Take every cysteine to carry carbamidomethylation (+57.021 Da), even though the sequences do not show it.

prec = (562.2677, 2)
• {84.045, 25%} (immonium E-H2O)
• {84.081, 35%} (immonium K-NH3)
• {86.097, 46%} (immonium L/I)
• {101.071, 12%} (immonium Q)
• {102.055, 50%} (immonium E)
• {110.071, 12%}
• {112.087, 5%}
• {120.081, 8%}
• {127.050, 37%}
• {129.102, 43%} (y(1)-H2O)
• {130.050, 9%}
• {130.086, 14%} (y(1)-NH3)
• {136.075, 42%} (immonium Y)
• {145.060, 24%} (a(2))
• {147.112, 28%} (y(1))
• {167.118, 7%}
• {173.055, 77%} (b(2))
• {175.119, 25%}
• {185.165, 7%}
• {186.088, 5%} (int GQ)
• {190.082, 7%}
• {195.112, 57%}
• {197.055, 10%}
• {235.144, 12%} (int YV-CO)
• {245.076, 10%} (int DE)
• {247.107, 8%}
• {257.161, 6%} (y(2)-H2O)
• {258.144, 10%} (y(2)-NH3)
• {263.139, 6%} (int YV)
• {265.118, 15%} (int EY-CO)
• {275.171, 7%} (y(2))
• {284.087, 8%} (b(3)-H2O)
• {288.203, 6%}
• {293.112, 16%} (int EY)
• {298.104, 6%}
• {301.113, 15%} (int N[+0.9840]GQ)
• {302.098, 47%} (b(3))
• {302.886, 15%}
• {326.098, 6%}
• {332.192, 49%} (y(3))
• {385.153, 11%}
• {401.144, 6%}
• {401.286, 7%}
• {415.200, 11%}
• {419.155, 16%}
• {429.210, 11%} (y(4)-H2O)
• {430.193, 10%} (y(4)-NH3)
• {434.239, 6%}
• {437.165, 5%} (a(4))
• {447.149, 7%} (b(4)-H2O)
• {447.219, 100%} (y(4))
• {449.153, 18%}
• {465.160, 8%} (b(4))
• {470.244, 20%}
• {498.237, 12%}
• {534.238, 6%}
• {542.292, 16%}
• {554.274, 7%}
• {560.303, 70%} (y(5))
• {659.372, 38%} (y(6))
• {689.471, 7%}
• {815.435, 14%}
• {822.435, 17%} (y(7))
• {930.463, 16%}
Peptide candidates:
* GDEYVIN[+0.9840]GQK: very strong, 99%
Modified residues: deamidation on N7
Chemical formula: C48H74N12O19
Calculated mass: 1122.5193 Da
Backbone bonds with an ion: 8 of 9
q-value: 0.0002
Organism: Mus musculus

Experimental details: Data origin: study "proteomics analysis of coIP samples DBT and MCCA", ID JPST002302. Species of origin: Mus musculus. Sample details: genotype: wild type; treatment: IgG control pull-down. Digestion: trypsin. MS2 spectra: HCD, acquired on Q Exactive.